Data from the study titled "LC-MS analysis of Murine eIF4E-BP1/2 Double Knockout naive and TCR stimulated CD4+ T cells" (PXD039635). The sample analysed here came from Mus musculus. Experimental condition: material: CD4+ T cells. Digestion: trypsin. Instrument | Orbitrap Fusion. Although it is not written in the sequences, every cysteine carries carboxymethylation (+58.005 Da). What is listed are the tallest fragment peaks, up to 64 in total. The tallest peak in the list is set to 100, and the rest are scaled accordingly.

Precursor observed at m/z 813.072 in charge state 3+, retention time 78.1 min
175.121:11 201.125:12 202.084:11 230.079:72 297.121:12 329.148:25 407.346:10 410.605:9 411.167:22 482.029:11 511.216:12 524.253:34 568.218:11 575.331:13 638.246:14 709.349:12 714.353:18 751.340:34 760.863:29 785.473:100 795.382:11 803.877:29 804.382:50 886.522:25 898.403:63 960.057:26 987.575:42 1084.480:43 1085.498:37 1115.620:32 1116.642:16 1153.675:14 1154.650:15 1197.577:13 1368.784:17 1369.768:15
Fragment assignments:
175.121  y1
202.084  a2
230.079  b2
329.148  b3
575.331  y4
785.473  y6
886.522  y7
987.575  y8
1115.620  y9
1368.784  y12
Proposed peptide: DNVPDPDQTSPGVQTTPLIWTR
Match confidence: 0.90
Chemical formula: C106H165N29O37
Explained intensity: 38%
Backbone bonds with an ion: 9 of 21
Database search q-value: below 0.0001
Source protein: FXYD domain-containing ion transport regulator 5 (Fxyd5, P97808)
Protein positions: 42-63
Neutral mass: 2436.194 Da
Order not shown by the fragments: D1-N2, P4-S10, P11-V13, P17-L18, I19-T21